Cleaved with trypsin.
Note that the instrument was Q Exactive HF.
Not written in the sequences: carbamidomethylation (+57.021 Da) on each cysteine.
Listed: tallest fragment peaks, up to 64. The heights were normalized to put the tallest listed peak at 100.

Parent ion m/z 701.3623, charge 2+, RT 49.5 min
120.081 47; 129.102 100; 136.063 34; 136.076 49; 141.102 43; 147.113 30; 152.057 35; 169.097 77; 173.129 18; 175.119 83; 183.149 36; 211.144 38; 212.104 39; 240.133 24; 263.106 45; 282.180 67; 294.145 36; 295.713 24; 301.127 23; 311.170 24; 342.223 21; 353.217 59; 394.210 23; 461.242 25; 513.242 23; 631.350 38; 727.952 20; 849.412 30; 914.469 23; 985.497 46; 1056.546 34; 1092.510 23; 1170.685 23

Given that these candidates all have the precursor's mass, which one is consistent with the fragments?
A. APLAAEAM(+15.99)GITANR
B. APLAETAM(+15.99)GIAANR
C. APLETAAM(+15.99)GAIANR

Best fit: A

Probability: 0.99
Explained peaks: {"y1": 175.119, "b2": 169.097, "b3": 282.180, "b4": 353.217, "y10-CH4SO": 985.497, "a2": 141.102, "y6": 631.350, "y11-CH4SO": 1056.546, "y8": 849.412, "y4": 461.242, "y9-CH4SO": 914.469}